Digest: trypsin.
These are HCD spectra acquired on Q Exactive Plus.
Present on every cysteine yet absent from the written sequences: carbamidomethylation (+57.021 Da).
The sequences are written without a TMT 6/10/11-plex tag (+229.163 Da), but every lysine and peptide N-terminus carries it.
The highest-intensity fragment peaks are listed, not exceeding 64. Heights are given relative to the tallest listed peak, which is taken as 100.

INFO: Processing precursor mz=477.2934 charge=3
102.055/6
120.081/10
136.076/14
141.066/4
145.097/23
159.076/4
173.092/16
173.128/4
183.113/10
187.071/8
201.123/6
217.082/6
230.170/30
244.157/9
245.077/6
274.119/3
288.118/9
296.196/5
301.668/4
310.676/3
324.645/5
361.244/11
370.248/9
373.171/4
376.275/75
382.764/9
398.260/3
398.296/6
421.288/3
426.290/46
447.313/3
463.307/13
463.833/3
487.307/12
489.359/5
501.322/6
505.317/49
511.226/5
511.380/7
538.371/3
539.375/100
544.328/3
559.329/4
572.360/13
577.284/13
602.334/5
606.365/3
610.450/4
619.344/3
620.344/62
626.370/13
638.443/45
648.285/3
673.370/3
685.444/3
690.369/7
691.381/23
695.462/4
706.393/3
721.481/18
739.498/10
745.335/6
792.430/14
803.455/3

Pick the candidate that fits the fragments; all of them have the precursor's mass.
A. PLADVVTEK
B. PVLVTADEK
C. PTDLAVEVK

Answer B: PVLVTADEK. Matched b and y ions stand at 4 for A, 9 for B and 1 for C.

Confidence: 0.99
What each peak is:
b3+	539.38
y1+	376.28
y3+	620.34
y2+	505.32
b2+	426.29
b4+	638.44
cleaved tag	230.17
y4+	691.38
internal-TA-CO	145.10
b5-H2O+	721.48
internal-TA	173.09
y5+	792.43
y2-H2O+	487.31
internal-VT-H2O	183.11
internal-TAD	288.12
y2-H2O++	244.16
internal-AD	187.07
a3+	511.38
a2+	398.30
internal-DE	245.08
Imm-E	102.06
internal-VT	201.12
internal-DE-CO	217.08
y3-H2O+	602.33
a4+	610.45
internal-AD-CO	159.08
internal-VT-CO	173.13
y3-H2O++	301.67
y4-H2O+	673.37
y3++	310.68